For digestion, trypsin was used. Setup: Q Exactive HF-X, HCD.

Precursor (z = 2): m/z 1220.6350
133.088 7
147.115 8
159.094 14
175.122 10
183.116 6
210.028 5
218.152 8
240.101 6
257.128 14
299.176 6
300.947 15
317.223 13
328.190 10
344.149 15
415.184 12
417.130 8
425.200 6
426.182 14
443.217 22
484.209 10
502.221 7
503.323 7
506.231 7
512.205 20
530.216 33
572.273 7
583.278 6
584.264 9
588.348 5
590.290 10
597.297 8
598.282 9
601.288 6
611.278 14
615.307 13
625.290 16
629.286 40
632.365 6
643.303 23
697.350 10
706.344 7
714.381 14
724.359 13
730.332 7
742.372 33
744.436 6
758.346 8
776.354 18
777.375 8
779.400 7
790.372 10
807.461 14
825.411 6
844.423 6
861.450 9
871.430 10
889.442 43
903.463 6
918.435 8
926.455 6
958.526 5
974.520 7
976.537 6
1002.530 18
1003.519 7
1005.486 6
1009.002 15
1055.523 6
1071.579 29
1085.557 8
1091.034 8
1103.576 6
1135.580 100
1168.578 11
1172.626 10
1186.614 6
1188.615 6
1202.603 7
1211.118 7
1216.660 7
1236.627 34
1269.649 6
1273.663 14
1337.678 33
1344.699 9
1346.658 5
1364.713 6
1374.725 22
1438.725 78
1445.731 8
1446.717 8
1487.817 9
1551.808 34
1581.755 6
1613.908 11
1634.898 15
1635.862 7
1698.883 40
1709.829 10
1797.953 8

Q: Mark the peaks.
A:
147.115  y1
218.152  y2
317.223  y3
328.190  DLV internal
344.149  DDL internal
415.184  b4
417.130  GEDD internal
443.217  DDLV internal
502.221  a5
503.323  y5
512.205  b5-H2O
530.216  b5
615.307  a6
625.290  b6-H2O
632.365  y6
643.303  b6
714.381  a7
724.359  b7-H2O
742.372  b7
779.400  y7
861.450  a8
871.430  b8-H2O
889.442  b8
1002.530  b9
1071.579  y11-CH4SO
1085.557  b10-H2O
1103.576  b10
1135.580  y11
1172.626  y12-CH4SO
1186.614  b11-H2O
1236.627  y12
1337.678  y13
1374.725  y14-CH4SO
1438.725  y14
1487.817  y15-CH4SO
1551.808  y15
1698.883  y16
1797.953  y17

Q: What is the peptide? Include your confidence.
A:
- IGEDDLVFITTTPSTAM(+15.99)ESVVAK | 90%

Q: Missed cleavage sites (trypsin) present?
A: No, none.

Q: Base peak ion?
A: The peak at m/z 1135.580 is y11: the last 11 residues (PSTAMESVVAK), charge 1+.